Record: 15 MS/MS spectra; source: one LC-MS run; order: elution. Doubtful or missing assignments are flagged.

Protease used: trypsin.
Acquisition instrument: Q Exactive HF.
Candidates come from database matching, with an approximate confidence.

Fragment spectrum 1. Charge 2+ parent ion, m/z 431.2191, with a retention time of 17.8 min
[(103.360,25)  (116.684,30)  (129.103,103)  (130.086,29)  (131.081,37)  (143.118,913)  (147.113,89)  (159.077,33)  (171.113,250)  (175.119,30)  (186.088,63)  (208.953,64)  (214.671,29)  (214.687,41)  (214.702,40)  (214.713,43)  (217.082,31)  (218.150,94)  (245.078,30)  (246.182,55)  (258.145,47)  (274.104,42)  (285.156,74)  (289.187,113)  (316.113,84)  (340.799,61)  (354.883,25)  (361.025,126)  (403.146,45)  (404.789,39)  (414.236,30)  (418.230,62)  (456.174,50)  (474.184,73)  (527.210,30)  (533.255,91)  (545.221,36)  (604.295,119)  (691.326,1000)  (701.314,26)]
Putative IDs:
#1 AVSADEAAK [99%]
Matched peaks: y1 +K = 147.113; y2 +A = 218.150; y3 +A = 289.187; y4 +E = 418.230; y5 +D = 533.255; y6 +A = 604.295; y7 +S = 691.326; b2 +AV = 171.113; b3 +S = 258.145; y1-H2O = 129.103; y1-NH3 = 130.086; a2 = 143.118; SA-CO internal = 131.081; SA internal = 159.077; DE-CO internal = 217.082; DE internal = 245.078; SAD internal = 274.104; ADE internal = 316.113; SADE internal = 403.146

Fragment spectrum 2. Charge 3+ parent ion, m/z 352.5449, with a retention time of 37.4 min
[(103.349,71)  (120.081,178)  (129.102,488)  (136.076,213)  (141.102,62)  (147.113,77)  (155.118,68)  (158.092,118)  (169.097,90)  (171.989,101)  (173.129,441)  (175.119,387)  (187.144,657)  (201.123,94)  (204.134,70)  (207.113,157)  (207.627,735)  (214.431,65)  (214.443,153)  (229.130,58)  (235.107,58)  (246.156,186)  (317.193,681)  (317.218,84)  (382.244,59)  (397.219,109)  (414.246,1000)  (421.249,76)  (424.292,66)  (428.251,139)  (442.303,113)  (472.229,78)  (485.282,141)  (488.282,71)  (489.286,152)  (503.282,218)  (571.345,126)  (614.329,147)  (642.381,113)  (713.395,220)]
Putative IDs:
#1 TVK(me)VEAPAAR [90%]
Matched peaks: y1 +R = 175.119; y2 +A = 246.156; y3 +A = 317.193; y4 +P = 414.246; y4^2 = 207.627; y5 +A = 485.282; y6 +E = 614.329; y7 +V = 713.395; b2 +TV = 201.123; b4 +K(me)V = 442.303; b5 +E = 571.345; b6 +A = 642.381; y1-NH3 = 158.092; y2-NH3 = 229.130; y4-NH3 = 397.219; b4-H2O = 424.292; a2 = 173.129; AP-CO internal = 141.102; AP internal = 169.097

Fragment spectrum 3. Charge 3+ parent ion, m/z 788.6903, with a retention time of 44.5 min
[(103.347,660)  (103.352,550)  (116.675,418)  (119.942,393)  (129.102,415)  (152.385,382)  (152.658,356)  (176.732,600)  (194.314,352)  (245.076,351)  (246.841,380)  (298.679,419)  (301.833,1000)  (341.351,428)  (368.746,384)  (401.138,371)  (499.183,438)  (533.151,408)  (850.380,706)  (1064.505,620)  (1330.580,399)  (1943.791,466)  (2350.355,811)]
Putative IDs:
#1 FFADMHRKDLHDDAEWMAK picked at isotope +1 [50%]
Matched peaks: y7 = 850.380; y11 = 1330.580; y1-H2O = 129.102

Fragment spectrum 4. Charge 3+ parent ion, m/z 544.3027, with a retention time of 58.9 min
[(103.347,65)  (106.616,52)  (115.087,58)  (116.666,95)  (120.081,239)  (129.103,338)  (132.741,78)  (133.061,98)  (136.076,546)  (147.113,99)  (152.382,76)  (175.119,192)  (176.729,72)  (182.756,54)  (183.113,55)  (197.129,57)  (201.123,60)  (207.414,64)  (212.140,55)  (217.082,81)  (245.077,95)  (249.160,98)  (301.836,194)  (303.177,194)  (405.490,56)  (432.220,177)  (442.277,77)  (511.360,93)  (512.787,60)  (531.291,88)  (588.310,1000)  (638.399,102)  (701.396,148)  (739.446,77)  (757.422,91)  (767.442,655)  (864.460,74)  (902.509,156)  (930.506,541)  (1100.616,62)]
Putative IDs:
#1 IIRPSAEYLGVEQR [75%]
Matched peaks: y1 +R = 175.119; y2 +Q = 303.177; y3 +E = 432.220; y4 +V = 531.291; y5 +G = 588.310; y6 +L = 701.396; y7 +Y = 864.460; b6 = 638.399; b7 +E = 767.442; b8 +Y = 930.506; b10 +LG = 1100.616; a7 = 739.446; a8 = 902.509; imm. Y = 136.076

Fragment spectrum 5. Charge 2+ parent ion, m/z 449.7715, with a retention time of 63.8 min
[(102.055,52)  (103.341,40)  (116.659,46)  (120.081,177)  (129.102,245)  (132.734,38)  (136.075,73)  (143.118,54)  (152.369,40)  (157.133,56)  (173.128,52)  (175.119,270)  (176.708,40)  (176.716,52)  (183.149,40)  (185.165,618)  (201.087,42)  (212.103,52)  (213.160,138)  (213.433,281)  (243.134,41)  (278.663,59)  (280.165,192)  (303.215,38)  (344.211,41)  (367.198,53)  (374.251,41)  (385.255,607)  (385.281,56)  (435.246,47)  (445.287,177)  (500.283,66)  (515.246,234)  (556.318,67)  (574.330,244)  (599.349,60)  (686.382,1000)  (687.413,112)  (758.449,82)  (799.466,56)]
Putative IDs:
#1 VISVN(deam)PLR [99%]
Matched peaks: y1 +R = 175.119; y3 +PL = 385.255; y4 +N(deam) = 500.283; y5 +V = 599.349; y6 +S = 686.382; y7 +I = 799.466; b2 +VI = 213.160; a2 = 185.165

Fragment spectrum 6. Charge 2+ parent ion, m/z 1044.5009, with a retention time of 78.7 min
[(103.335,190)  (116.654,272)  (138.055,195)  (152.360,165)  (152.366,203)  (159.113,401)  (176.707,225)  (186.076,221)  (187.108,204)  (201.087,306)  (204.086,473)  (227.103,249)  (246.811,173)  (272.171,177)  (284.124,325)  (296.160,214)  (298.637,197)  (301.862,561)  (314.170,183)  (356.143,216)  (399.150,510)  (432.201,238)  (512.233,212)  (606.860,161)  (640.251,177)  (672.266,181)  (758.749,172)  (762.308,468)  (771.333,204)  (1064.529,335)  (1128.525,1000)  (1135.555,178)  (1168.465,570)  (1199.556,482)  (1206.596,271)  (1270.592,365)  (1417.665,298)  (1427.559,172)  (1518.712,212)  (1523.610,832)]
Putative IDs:
#1 EALAGQTFAAP(ox)SGFTLTM(ox)DK [35%]
Matched peaks: y10 = 1128.525; y11 +A = 1199.556; y12 +A = 1270.592; y13 +F = 1417.665; y14 +T = 1518.712; b2 +EA = 201.087; b3 +L = 314.170; y10-CH4SO = 1064.529; y11-CH4SO = 1135.555; y12-CH4SO = 1206.596; b3-H2O = 296.160

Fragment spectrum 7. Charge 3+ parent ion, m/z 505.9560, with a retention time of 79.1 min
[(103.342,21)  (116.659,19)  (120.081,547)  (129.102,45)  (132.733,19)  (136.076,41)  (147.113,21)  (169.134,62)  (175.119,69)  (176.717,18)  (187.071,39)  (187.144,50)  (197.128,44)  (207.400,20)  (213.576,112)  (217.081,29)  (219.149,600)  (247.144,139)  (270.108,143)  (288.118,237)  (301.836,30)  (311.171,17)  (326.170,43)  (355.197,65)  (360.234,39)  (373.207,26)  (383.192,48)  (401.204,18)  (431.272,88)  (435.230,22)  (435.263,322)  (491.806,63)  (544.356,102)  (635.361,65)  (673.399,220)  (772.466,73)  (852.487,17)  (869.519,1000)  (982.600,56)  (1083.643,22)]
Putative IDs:
#1 FVADTLPVE(me)VAGKR [40%]
Matched peaks: y1 +R = 175.119; y3 +GK = 360.234; y4 +A = 431.272; y6 +E(me)V = 673.399; y7 +V = 772.466; y8 +P = 869.519; y8^2 = 435.263; y9 +L = 982.600; y9^2 = 491.806; y10 +T = 1083.643; y12^2 +AD = 635.361; b2 +FV = 247.144; y8-NH3 = 852.487; a2 = 219.149; PV-CO internal = 169.134; AD internal = 187.071; PV internal = 197.128; DT internal = 217.081; ADT-H2O internal = 270.108; ADT internal = 288.118; ADTL internal = 401.204; imm. F = 120.081

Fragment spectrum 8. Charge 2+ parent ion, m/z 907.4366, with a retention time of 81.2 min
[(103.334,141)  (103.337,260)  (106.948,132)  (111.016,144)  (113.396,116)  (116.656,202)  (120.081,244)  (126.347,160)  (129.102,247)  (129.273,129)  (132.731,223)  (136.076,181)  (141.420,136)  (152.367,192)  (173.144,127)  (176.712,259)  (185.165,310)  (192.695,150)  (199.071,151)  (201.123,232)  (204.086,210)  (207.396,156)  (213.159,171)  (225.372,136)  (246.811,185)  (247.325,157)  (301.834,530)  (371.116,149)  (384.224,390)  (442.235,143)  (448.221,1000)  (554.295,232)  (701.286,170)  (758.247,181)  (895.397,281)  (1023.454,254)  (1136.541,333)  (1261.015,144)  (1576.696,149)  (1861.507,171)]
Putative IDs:
#1 VINGFM(ox)IQGGGFEP(ox)GMK [20%]
#2 VINGFM(ox)IQGGGFEPGM(ox)K [20%]
Matched peaks for the first candidate: y4 = 448.221; y9 = 895.397; y10 +Q = 1023.454; y11 +I = 1136.541; b2 +VI = 213.159; b4 +NG = 384.224; y1-H2O = 129.102; a2 = 185.165; imm. F = 120.081

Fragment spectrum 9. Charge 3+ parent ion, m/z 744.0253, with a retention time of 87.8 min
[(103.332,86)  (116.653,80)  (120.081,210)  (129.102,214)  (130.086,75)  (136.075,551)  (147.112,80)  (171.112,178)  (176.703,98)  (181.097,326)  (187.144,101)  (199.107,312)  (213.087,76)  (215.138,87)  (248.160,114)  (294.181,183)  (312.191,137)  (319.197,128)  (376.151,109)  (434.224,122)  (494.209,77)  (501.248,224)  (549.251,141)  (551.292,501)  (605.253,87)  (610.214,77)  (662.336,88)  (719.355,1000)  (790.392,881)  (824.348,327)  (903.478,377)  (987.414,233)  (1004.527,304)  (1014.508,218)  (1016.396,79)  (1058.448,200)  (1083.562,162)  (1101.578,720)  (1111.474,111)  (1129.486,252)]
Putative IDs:
#1 ITYM(ox)SP(ox)DFAAPTLAGLDDATK [60%]
Matched peaks: y1 +K = 147.112; y2 +T = 248.160; y3 +A = 319.197; y4 +D = 434.224; y5 +D = 549.251; y6 +L = 662.336; y7 +G = 719.355; y8 +A = 790.392; y9 +L = 903.478; y10 +T = 1004.527; y11 +P = 1101.578; y11^2 = 551.292; b2 +IT = 215.138; b8 = 987.414; b9 +A = 1058.448; b10 +A = 1129.486; y1-H2O = 129.102; y1-NH3 = 130.086; y11-H2O = 1083.562; b10-H2O = 1111.474; a2 = 187.144; GL internal = 171.112; PT-H2O internal = 181.097; PT internal = 199.107; PTL-H2O internal = 294.181; PTL internal = 312.191; P(ox)DF internal = 376.151; imm. F = 120.081; imm. Y = 136.075

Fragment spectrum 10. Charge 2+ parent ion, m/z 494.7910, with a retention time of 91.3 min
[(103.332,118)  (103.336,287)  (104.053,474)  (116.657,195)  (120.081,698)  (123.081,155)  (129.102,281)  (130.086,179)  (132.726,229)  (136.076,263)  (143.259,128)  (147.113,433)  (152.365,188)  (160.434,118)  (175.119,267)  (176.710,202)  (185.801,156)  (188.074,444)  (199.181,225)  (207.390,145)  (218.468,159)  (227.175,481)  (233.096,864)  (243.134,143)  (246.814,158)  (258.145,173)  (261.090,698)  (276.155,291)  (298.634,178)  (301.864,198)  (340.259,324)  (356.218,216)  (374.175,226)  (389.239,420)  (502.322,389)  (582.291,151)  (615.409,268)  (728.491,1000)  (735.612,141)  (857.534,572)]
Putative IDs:
#1 MQ(deam)LILLEK [70%]
#2 MQ(deam)IILLEK [25%]
Matched peaks for the first candidate: y1 +K = 147.113; y2 +E = 276.155; y3 +L = 389.239; y4 +L = 502.322; y5 +I = 615.409; y6 +L = 728.491; y7 +Q(deam) = 857.534; b2 +MQ(deam) = 261.090; b3 +L = 374.175; y1-H2O = 129.102; y1-NH3 = 130.086; y2-H2O = 258.145; a2 = 233.096; LI-CO internal = 199.181; LI internal = 227.175; Q(deam)L internal = 243.134; LIL internal = 340.259; Q(deam)LI internal = 356.218; imm. M = 104.053

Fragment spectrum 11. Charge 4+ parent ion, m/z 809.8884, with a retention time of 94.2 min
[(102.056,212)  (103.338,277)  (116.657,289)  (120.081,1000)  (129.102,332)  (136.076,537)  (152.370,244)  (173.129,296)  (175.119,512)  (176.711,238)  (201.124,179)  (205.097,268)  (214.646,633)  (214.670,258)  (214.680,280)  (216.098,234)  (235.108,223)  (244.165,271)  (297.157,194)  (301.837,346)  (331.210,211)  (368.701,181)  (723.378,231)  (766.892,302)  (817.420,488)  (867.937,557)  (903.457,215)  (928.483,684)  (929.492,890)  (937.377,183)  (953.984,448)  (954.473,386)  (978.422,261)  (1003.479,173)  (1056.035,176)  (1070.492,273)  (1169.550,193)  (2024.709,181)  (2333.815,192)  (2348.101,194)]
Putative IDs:
#1 NEEKQAYDFGFTATTSDFTPAALRQDGVR picked at isotope +1 [90%]
Matched peaks: y1 +R = 175.119; y3 +GV = 331.210; y13^2 = 723.378; y14^2 +S = 766.892; y15^2 +T = 817.420; y16^2 +T = 867.937; y17^2 +A = 903.457; y18^2 +T = 953.984; y20^2 +GF = 1056.035; b8 = 978.422; a2 = 216.098; imm. E = 102.056; imm. F = 120.081; imm. Y = 136.076

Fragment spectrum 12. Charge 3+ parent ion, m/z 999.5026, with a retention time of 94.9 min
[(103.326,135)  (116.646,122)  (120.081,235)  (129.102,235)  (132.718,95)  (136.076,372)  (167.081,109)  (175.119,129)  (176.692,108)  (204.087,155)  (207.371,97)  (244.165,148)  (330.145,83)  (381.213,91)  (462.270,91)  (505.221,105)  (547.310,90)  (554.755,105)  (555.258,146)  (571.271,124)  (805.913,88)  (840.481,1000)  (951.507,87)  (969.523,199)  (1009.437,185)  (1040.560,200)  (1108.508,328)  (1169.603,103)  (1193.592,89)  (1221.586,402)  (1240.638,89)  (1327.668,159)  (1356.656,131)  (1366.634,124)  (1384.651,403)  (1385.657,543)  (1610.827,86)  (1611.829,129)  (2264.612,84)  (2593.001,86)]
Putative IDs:
#1 EFGRDQFEVIYPSVSAEAEPPVSVVDK picked at isotope +2 [90%]
Matched peaks: y5 = 547.310; y8 +PPV = 840.481; y9 +E = 969.523; y10 +A = 1040.560; y11 +E = 1169.603; y12 +A = 1240.638; y13 +S = 1327.668; y16 +PSV = 1610.827; y16^2 = 805.913; b8 = 1009.437; b8^2 = 505.221; b9 +V = 1108.508; b9^2 = 554.755; b10 +I = 1221.586; b11 +Y = 1384.651; y1-H2O = 129.102; y9-H2O = 951.507; b11-H2O = 1366.634; a10 = 1193.592; a11 = 1356.656; PPVS internal = 381.213; PSVSAE internal = 571.271; imm. F = 120.081; imm. Y = 136.076; b9^2 iso1 = 555.258; b11 iso1 = 1385.657; y16 iso1 = 1611.829

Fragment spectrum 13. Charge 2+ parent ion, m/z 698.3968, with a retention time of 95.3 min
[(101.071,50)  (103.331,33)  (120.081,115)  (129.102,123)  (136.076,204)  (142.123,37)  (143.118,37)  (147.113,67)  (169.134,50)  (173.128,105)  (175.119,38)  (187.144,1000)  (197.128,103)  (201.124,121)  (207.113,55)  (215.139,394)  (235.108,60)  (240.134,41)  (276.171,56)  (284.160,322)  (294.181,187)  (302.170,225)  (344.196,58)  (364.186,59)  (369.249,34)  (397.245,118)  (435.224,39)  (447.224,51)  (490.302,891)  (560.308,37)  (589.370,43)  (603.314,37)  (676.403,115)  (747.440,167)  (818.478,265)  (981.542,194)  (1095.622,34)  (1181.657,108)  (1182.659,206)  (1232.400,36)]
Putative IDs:
#1 TISLYAASVPVFK [75%]
Matched peaks: y1 +K = 147.113; y2 +F = 294.181; y4 +PV = 490.302; y5 +V = 589.370; y6 +S = 676.403; y7 +A = 747.440; y8 +A = 818.478; y9 +Y = 981.542; y11 +SL = 1181.657; b2 +TI = 215.139; b3 +S = 302.170; y1-H2O = 129.102; y2-H2O = 276.171; b2-H2O = 197.128; b3-H2O = 284.160; b4-H2O = 397.245; b5-H2O = 560.308; a2 = 187.144; IS-CO internal = 173.128; IS internal = 201.124; YA-CO internal = 207.113; YA internal = 235.108; PVF internal = 344.196; SLY internal = 364.186; SLYA internal = 435.224; imm. F = 120.081; imm. Y = 136.076

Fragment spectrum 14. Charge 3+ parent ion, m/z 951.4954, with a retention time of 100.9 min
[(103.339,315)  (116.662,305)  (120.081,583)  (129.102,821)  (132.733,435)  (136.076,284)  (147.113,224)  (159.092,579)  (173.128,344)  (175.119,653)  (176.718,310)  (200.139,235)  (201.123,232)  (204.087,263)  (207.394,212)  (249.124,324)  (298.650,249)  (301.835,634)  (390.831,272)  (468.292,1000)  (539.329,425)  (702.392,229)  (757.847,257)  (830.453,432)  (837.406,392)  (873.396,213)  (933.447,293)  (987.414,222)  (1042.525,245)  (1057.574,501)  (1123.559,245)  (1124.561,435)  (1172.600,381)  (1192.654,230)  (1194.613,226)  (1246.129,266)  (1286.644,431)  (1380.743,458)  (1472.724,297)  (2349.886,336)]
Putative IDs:
#1 STPLEIDRGLNALWNN(deam)GGIQYAPPVR [90%]
Matched peaks: y1 +R = 175.119; y4 +PPV = 468.292; y5 +A = 539.329; y6 +Y = 702.392; y7 +Q = 830.453; y10 +GGI = 1057.574; y11 +N(deam) = 1172.600; y12 +N = 1286.644; y13 +W = 1472.724; b13 = 1380.743; imm. Y = 136.076; imm. W = 159.092

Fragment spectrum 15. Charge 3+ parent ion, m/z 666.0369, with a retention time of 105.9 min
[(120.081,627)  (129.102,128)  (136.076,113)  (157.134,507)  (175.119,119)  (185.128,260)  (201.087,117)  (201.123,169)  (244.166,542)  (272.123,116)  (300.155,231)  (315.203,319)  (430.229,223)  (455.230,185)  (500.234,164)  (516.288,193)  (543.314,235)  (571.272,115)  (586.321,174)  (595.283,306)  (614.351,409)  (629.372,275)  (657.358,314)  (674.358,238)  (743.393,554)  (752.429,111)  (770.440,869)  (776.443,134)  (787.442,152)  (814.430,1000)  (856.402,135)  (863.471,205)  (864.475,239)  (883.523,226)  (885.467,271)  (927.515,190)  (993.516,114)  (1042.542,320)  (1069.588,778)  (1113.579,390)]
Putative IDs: none found